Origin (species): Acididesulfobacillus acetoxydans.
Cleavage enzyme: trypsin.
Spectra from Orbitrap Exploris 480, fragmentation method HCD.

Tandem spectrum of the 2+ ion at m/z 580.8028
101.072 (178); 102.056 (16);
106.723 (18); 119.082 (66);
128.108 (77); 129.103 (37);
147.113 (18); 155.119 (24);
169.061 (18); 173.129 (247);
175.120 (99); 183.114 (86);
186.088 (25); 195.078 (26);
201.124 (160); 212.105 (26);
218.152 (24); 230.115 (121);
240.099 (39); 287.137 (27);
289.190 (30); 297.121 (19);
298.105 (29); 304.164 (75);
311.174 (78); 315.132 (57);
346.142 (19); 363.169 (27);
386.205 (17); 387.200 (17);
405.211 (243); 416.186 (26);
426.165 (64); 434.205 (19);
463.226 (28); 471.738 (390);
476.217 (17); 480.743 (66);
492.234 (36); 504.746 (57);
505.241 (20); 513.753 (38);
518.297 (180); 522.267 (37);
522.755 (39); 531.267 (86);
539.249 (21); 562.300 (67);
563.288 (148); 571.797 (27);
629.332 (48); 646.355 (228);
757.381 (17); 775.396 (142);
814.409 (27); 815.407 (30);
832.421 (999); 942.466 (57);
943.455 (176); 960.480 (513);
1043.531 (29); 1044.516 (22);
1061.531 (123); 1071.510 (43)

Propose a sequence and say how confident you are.
VTQGEQLTER
Chance of being right: 99%

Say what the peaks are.
101.072 -> imm Q, 102.056 -> imm E, 173.129 -> a2, 175.120 -> y1, 183.114 -> b2-H2O, 186.088 -> int QG, 201.124 -> b2, 212.105 -> int TQ-H2O, 230.115 -> int TQ, 287.137 -> y2-NH3, 297.121 -> int QGE-H2O, 304.164 -> y2, 311.174 -> b3-H2O, 315.132 -> int QGE, 386.205 -> b4, 387.200 -> y3-H2O, 405.211 -> y3, 471.738 -> y8-H2O^2, 480.743 -> y8^2, 518.297 -> y4, 522.267 -> y9-H2O^2, 522.755 -> y9-NH3^2, 531.267 -> y9^2, 571.797 -> precursor-H2O^2, 629.332 -> y5-NH3, 646.355 -> y5, 757.381 -> y6-H2O, 775.396 -> y6, 814.409 -> y7-H2O, 832.421 -> y7, 942.466 -> y8-H2O, 943.455 -> y8-NH3, 960.480 -> y8, 1061.531 -> y9

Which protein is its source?
Peptidase S11 D-alanyl-D-alanine carboxypeptidase 1 (DEACI_0303, A0A8S0X190), residues 144 to 153.

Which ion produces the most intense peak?
The ion at m/z 832.421 is y7, corresponding to the last 7 residues (GEQLTER), charge 1+.

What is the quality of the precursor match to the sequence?
The m/z calculates to 580.7989, so the error is +6.7 ppm.